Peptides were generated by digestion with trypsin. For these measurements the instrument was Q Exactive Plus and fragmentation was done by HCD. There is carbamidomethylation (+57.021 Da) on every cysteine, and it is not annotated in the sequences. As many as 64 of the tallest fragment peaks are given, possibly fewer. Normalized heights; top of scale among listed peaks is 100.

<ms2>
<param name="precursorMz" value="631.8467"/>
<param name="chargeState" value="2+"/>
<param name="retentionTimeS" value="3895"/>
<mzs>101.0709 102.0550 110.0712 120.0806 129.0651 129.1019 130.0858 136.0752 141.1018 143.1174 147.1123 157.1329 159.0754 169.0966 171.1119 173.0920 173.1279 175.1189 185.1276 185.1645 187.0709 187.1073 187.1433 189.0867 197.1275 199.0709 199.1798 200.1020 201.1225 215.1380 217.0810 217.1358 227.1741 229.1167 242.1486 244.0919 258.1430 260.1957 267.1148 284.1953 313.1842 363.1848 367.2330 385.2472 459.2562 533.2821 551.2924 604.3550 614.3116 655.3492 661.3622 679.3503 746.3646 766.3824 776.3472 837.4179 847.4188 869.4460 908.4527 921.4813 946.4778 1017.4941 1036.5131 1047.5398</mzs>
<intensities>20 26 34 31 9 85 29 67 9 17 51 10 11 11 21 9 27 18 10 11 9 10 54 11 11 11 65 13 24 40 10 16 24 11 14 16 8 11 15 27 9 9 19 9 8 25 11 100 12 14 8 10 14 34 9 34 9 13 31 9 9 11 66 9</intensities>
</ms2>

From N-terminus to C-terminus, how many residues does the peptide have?
13 residues.

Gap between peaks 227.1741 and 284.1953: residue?
The residue mass of glycine (G) is 57.0215, which matches the gap of 57.0212.

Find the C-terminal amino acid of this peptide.
R, that is, arginine.

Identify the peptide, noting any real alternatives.
LLGAAASQATFGR 99%

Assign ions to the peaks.
y1 = 175.1189, y5 = 551.2924, y6 = 679.3503, y7 = 766.3824, y8 = 837.4179, y9 = 908.4527, y11 = 1036.5131, b2 = 227.1741, b3 = 284.1953, y5-H2O = 533.2821, a2 = 199.1798, internal-GAA = 200.1020, internal-LGA = 242.1486, internal-LGAA = 313.1842, imm(Q) = 101.0709, imm(F) = 120.0806